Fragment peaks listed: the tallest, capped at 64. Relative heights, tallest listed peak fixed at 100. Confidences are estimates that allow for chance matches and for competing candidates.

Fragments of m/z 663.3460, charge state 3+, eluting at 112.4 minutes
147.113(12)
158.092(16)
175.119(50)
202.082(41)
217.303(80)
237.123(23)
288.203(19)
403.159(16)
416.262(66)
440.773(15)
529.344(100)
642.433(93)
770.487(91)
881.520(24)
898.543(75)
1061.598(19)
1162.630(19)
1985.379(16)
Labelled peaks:
158.092: y1-NH3
175.119: y1
202.082: b2
288.203: y2
403.159: b4
416.262: y3
529.344: y4
642.433: y5
770.487: y6
881.520: y7-NH3
898.543: y7
1061.598: y8
Likeliest peptide: NSNSIFYTYQQLIQLR 99%
Modified residues: none
Chemical formula: C90H138N24O27
Calculated monoisotopic mass: 1987.0163 Da
Intensity explained: 79%
Backbone bonds with an ion: 10 of 15
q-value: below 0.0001
From protein: Glucan 1,6-alpha-glucosidase (dexB, Q99040)
Location: 440-455
Organism: Streptococcus mutans
Order taken from the database: N1-S2, N3-S4, I5-T8

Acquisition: Species sampled: Streptococcus mutans serotype C. Protein cleavage by trypsin. Mass spectrometer used: Q Exactive HF.